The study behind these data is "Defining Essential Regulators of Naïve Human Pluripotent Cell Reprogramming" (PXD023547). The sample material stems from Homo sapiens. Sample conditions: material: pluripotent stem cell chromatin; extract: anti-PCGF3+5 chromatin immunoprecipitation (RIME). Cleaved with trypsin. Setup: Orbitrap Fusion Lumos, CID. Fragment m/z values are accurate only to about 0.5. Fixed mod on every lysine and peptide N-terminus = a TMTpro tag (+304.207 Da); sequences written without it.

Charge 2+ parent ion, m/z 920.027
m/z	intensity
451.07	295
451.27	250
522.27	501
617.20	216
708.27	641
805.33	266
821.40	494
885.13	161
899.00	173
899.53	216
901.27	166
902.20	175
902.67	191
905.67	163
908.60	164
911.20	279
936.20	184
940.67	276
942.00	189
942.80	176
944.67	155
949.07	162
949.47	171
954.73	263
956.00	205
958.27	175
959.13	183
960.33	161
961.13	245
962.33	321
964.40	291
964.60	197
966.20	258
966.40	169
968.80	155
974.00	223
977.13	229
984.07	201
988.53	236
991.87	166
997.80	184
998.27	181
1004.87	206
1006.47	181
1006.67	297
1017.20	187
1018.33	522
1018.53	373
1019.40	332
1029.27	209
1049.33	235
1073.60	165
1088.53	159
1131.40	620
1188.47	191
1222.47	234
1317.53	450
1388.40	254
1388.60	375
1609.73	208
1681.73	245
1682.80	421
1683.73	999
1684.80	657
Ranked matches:
- PSQSTNVLGEAK (high)
Chemical formula: C67[13C]14H137N17[15N]4O26
Theoretical neutral mass: 1838.0395 Da
Backbone bonds with an ion: 7 of 11
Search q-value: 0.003
Taxon: Staphylococcus aureus
Precursor neutral mass: 1838.039 Da
Residues whose order the peaks leave open: P1-Q3, S4-T5, N6-V7
Fragment assignments: 451.07 (y_1+); 522.27 (y_2+); 617.20 (b_3+); 708.27 (y_4+); 805.33 (b_5+); 821.40 (y_5+); 901.27 (b_6-H2O+); 911.20 (parent-H2O++); 1018.33 (b_7+); 1131.40 (b_8+); 1188.47 (b_9+); 1222.47 (y_9+); 1317.53 (b_10+); 1388.60 (b_11+)